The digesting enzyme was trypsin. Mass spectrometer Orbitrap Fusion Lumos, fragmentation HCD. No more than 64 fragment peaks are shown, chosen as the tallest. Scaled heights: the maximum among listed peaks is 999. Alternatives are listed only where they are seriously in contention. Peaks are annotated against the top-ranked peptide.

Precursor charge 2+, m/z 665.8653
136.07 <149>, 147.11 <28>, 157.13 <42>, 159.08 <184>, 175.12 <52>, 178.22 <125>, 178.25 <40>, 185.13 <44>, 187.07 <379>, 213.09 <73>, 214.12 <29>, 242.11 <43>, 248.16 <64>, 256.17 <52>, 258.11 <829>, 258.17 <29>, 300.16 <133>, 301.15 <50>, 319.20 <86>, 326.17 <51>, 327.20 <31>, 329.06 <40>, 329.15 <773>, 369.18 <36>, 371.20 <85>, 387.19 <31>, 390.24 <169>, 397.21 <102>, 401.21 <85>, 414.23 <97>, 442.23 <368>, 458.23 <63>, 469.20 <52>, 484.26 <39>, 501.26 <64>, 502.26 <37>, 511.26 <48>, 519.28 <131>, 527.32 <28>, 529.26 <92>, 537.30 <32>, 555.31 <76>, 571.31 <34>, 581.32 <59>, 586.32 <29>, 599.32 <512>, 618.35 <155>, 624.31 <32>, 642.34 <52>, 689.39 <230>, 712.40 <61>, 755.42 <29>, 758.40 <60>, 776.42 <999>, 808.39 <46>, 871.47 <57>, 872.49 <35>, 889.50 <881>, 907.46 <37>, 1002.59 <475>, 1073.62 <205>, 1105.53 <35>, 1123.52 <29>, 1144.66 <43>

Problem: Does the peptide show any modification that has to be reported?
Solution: No, none to report.

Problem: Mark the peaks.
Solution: 147.11 [y1], 157.13 [internal AL-CO], 159.08 [a2], 185.13 [internal AL], 187.07 [b2], 214.12 [internal AAA], 248.16 [y2], 256.17 [internal AAL], 258.11 [b3], 300.16 [internal AVE], 319.20 [y3], 329.15 [b4], 371.20 [internal AVEA], 387.19 [internal SAVE], 390.24 [y4], 414.23 [a5], 442.23 [b5], 501.26 [y5-H2O], 502.26 [y5-NH3], 519.28 [y5], 527.32 [a6], 537.30 [b6-H2O], 555.31 [b6], 618.35 [y6], 642.34 [b7], 689.39 [y7], 758.40 [y8-H2O], 776.42 [y8], 871.47 [y9-H2O], 872.49 [y9-NH3], 889.50 [y9], 1002.59 [y10], 1073.62 [y11], 1144.66 [y12]

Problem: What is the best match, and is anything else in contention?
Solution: DAAALISAVEAATK 99%
Probably mixed in: IFSLM(ox)EAVDTYIPTPER/3 at m/z 666.67, with 175.12 [y1], 401.21 [y3], 599.32 [y5], 712.40 [y6], 808.39 [b7], 907.46 [b8]